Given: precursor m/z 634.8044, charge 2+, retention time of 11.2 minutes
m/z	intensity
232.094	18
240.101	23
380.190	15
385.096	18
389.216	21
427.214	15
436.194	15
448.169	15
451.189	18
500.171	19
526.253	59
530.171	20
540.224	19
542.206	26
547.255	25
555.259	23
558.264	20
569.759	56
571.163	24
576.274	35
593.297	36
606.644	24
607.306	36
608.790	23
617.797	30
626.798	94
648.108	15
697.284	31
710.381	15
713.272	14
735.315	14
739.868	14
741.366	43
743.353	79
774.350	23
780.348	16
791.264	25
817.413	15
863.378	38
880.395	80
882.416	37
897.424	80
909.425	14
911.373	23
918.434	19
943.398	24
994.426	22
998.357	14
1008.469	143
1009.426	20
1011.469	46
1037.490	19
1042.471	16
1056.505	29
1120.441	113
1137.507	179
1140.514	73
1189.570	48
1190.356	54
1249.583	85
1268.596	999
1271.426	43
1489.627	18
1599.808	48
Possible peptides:
1) KENEELHQEL	99%
Formula: C53H85N15O21
Monoisotopic mass: 1267.6044 Da
Error: -8.0 ppm
Explained intensity: 55%
Backbone bonds with an ion: 7 of 9
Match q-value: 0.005
Observed mass: 1267.594 Da
Order not shown by the fragments: E4-L6
Annotated peaks:
internal ELH 380.190
y4 526.253
b6 743.353
b7-NH3 863.378
b7 880.395
y7 897.424
y8-NH3 994.426
b8 1008.469
y8 1011.469
b9 1137.507
y9 1140.514
prec 1268.596

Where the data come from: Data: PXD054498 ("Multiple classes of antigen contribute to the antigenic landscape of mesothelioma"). This one is from Homo sapiens. Keep in mind that nobody digested this sample with a protease before measuring it. The mass spectrometer used for acquisition was Bruker Daltonics timsTOF series.